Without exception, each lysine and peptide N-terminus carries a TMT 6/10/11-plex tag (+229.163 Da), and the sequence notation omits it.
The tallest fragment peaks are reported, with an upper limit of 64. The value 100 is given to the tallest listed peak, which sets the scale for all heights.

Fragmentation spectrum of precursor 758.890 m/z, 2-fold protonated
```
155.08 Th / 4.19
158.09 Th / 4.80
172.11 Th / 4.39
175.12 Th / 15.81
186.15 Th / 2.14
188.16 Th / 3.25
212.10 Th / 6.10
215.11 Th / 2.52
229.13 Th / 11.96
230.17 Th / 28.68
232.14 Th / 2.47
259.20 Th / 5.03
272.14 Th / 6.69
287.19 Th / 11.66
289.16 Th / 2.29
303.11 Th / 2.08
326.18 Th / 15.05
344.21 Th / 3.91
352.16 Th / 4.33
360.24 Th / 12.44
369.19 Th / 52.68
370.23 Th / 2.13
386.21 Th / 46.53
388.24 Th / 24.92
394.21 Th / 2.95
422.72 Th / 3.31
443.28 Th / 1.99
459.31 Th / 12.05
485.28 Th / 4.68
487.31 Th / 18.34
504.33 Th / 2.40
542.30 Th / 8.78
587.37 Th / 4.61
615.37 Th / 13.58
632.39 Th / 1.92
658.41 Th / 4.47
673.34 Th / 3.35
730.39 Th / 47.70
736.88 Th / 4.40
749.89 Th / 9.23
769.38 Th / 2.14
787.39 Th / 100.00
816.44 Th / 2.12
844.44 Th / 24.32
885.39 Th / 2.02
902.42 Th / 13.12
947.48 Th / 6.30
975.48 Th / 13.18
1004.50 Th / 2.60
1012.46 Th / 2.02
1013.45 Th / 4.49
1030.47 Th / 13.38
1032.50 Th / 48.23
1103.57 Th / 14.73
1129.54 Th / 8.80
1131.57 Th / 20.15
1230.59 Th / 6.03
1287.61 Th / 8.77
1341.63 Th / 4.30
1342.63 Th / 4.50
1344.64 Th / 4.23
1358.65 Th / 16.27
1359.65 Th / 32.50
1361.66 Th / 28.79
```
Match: GTVQDGGMGVPGGR
Probability: 99%
Modifications: only the fixed ones
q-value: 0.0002
Measured neutral mass: 1515.765 Da
Fragment assignments: 175.12 (y1 +R), 232.14 (y2 +G), 289.16 (y3 +G), 386.21 (y4 +P), 485.28 (y5 +V), 542.30 (y6 +G), 673.34 (y7 +M), 787.39 (y9 +GG), 902.42 (y10 +D), 1030.47 (y11 +Q), 1129.54 (y12 +V), 1230.59 (y13 +T), 287.19 (b1 +G), 388.24 (b2 +T), 487.31 (b3 +V), 615.37 (b4 +Q), 730.39 (b5 +D), 844.44 (b7 +GG), 975.48 (b8 +M), 1032.50 (b9 +G), 1131.57 (b10 +V), 158.09 (y1-NH3), 215.11 (y2-NH3), 272.14 (y3-NH3), 369.19 (y4-NH3), 885.39 (y10-NH3), 1012.46 (y11-H2O), 1013.45 (y11-NH3), 370.23 (b2-H2O), 259.20 (a1), 360.24 (a2), 459.31 (a3), 587.37 (a4), 816.44 (a7), 947.48 (a8), 1004.50 (a9), 1103.57 (a10), 749.89 (precursor-H2O 2+), 155.08 (internal PG), 212.10 (internal PGG), 303.11 (internal GGMG), 230.17 (cleaved tag)

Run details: The sample was sourced from Drosophila melanogaster. Proteolytic enzyme: trypsin. Acquisition: HCD on Orbitrap Fusion.